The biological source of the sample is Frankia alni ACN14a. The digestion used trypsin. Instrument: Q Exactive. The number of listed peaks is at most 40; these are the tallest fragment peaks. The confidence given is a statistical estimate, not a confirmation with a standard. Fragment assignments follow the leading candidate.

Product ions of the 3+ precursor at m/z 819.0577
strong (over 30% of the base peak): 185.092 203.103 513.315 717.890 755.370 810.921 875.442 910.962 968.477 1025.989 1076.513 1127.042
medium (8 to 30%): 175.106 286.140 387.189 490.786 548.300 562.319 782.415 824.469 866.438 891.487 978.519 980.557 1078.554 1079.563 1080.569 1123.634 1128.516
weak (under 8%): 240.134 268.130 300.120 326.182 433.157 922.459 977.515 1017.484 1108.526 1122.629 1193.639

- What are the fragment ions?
  810.921 y15^2, 717.890 y13^2, 910.962 y17^2, 513.315 y5, 1025.989 y19^2, 875.442 y16^2, 968.477 y18^2, 1076.513 y20^2, 1127.042 y21^2, 185.092 b2-H2O, 203.103 b2, 175.106 a2, 490.786 y9^2, 286.140 b3-H2O, 548.300 y10^2, 824.469 y8, 782.415 y14^2, 866.438 y16-H2O^2, 387.189 b4-H2O, 980.557 y9, 326.182 y3-NH3, 240.134 internal-APA, 433.157 internal-TTDD, 1017.484 y19-NH3^2

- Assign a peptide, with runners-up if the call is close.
  * TTTTDDAEGEPLEDRPVDVAPAR [very strong]

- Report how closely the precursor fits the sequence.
  theoretical_mz=819.0576; error=+0.1 ppm.

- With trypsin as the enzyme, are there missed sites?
  Count: 0.

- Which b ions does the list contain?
  b2.

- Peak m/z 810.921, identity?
  m/z 810.921 is y15^2: the last 15 residues (GEPLEDRPVDVAPAR), charge 2+.